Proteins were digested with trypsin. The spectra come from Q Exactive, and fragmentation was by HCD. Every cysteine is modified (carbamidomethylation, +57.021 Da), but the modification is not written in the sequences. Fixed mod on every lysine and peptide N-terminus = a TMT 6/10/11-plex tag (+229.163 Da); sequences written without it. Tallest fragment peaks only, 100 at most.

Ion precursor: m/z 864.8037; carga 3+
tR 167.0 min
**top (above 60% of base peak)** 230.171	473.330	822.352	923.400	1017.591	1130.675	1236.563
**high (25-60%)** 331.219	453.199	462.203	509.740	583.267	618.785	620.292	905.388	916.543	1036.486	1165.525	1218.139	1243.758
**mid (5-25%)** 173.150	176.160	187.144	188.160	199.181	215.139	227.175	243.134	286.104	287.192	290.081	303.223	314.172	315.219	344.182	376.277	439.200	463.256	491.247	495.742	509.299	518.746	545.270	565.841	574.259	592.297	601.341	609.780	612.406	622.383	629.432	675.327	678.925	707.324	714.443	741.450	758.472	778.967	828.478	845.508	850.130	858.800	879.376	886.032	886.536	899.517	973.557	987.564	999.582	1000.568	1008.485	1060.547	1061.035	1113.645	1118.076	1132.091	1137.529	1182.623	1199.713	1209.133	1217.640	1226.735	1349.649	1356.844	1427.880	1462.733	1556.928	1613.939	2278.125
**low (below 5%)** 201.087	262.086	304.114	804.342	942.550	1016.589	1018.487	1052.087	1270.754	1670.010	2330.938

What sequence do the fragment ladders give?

A neutral mass of 2591.389 Da follows from the precursor at m/z 864.8037 with charge 3+.

y series, C-terminal residue first, counted from water plus a proton (19.018):
y1 376.277: +357.259 = K(+229.16)
y2 473.330: +97.053 = P
y3 629.432: +156.102 = R
y4 758.472: +129.040 = E
y5 845.508: +87.036 = S
y6 916.543: +71.035 = A
y7 1017.591: +101.048 = T
y8 1130.675: +113.084 = L/I
y9 1243.758: +113.083 = L/I
y10 1356.844: +113.086 = L/I
y11 1427.880: +71.036 = A
y12 1556.928: +129.048 = E
y13 1670.010: +113.082 = L/I
Gap from the last y ion to MH+: 922.39 = a stretch of undetermined residues

b ladder, read from the N-terminal end, beginning with a proton (1.007):
b1 331.219: +330.212 = T with the terminal +229.16
b2 491.247: +160.028 = C(+57.02)
b3 620.292: +129.045 = E
b4 707.324: +87.032 = S
b5 822.352: +115.028 = D
b6 923.400: +101.048 = T
b7 1036.486: +113.086 = L/I
b8 1165.525: +129.039 = E
b9 1236.563: +71.038 = A
b10 1349.649: +113.086 = L/I
b11 1462.733: +113.084 = L/I

TCESDTLEALLLTASERPK is the matched peptide, and its calculated mass is 2591.388 Da. Caveat: nothing in these steps tells L from I.

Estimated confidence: 0.99
Ions assigned: 187.144 internal TL-28, 199.181 internal LL-28, 201.087 internal EA, 215.139 internal TL, 227.175 internal LL, 230.171 intact tag, 243.134 internal LE, 262.086 internal CE-28, 286.104 internal SDT-18, 290.081 internal CE, 303.223 a1, 304.114 internal SDT, 314.172 internal LEA, 315.219 y3^2+, 331.219 b1, 344.182 internal TLE, 376.277 y1, 463.256 a2, 473.330 y2, 491.247 b2, 509.299 y7^2+, 565.841 y8^2+, 592.297 a3, 612.406 y3-17, 620.292 b3, 622.383 y9^2+, 629.432 y3, 678.925 y10^2+, 707.324 b4, 714.443 y11^2+, 741.450 y4-17, 758.472 y4, 778.967 y12^2+, 804.342 b5-18, 822.352 b5, 828.478 y5-17, 845.508 y5, 858.800 p-18^3+, 886.032 y14^2+, 886.536 y14^2+ isotope, 899.517 y6-17, 905.388 b6-18, 916.543 y6, 923.400 b6, 999.582 y7-18, 1000.568 y7-17, 1008.485 a7, 1017.591 y7, 1036.486 b7, 1060.547 b17^2+, 1113.645 y8-17, 1130.675 y8, 1137.529 a8, 1165.525 b8, 1226.735 y9-17, 1236.563 b9, 1243.758 y9, 1349.649 b10, 1356.844 y10, 1427.880 y11, 1462.733 b11, 1556.928 y12, 1670.010 y13